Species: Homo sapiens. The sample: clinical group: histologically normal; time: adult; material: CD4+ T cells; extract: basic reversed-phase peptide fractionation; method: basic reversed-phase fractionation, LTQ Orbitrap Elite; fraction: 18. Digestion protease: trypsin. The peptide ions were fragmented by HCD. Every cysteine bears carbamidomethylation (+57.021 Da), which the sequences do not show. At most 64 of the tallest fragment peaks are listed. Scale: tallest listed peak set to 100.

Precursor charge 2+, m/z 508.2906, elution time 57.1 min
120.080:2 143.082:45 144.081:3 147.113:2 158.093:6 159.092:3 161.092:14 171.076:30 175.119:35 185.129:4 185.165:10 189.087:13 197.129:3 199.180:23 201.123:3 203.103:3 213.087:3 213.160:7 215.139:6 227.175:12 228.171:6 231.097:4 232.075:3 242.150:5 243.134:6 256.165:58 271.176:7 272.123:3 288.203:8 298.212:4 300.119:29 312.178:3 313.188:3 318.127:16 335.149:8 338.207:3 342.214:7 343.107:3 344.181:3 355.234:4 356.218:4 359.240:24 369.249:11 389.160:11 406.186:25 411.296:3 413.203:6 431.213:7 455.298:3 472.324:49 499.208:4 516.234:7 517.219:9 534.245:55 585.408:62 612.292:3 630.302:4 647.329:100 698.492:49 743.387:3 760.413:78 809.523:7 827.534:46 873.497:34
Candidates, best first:
#1 [Carbamyl]-VIIIQACR	very strong
Mods: carbamylation on the N-terminus | Formula: C43H78N14O12S | Monoisotopic mass: 1014.5644 Da | Precursor error: +2.2 ppm | Matched intensity: 55% | Cleavages seen: 7 of 7 | Measured neutral mass: 1014.567 Da
Peak labels:
120.080 2 ?
143.082 45 b1
144.081 3 ?
147.113 2 ?
158.093 6 y1-NH3
159.092 3 ?
161.092 14 ?
171.076 30 ?
175.119 35 y1
185.129 4 ?
185.165 10 ?
189.087 13 ?
197.129 3 ?
199.180 23 int II-CO
201.123 3 ?
203.103 3 ?
213.087 3 ?
213.160 7 ?
215.139 6 ?
227.175 12 int II
228.171 6 a2
231.097 4 ?
232.075 3 int AC
242.150 5 int IQ
243.134 6 ?
256.165 58 b2
271.176 7 ?
272.123 3 ?
288.203 8 ?
298.212 4 ?
300.119 29 ?
312.178 3 ?
313.188 3 int IQA
318.127 16 y2-NH3
335.149 8 y2
338.207 3 ?
342.214 7 ?
343.107 3 ?
344.181 3 ?
355.234 4 int IIQ
356.218 4 ?
359.240 24 ?
369.249 11 b3
389.160 11 y3-NH3
406.186 25 y3
411.296 3 ?
413.203 6 ?
431.213 7 ?
455.298 3 ?
472.324 49 ?
499.208 4 ?
516.234 7 y4-H2O
517.219 9 y4-NH3
534.245 55 y4
585.408 62 ?
612.292 3 ?
630.302 4 y5-NH3
647.329 100 y5
698.492 49 ?
743.387 3 y6-NH3
760.413 78 y6
809.523 7 ?
827.534 46 ?
873.497 34 y7